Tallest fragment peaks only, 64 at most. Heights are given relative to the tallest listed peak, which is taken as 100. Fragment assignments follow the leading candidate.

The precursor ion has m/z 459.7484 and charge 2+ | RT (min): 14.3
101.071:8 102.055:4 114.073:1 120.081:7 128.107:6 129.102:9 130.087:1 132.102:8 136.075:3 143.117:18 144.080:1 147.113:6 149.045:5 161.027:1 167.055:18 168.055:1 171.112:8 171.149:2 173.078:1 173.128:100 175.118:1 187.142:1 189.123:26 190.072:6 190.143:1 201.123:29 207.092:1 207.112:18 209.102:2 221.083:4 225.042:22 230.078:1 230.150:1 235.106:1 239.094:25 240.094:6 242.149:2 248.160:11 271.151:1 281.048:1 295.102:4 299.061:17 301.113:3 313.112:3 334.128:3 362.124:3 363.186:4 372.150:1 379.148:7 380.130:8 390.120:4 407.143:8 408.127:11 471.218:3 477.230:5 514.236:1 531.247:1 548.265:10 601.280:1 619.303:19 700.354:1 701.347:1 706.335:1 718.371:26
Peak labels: 129.102 = y1-H2O; 130.087 = y1-NH3; 143.117 = internal-VA-CO; 147.113 = y1; 171.112 = internal-VA; 173.128 = a2; 201.123 = b2; 230.078 = internal-ND; 230.150 = y2-H2O; 242.149 = internal-VAA; 248.160 = y2; 301.113 = internal-AND; 363.186 = y3; 372.150 = internal-AAND; 477.230 = y4; 548.265 = y5; 619.303 = y6; 700.354 = y7-H2O; 701.347 = y7-NH3; 718.371 = y7
Assignment: TVVAANDTK, 0.99
Elemental formula: C38H67N11O15
Monoisotopic mass: 917.4818 Da
Measured neutral mass: 917.482 Da

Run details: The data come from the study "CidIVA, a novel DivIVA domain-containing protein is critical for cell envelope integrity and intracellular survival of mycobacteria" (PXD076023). Proteins were subjected to digestion with trypsin. Peptides were fragmented with HCD and the spectra were recorded on orbitrap.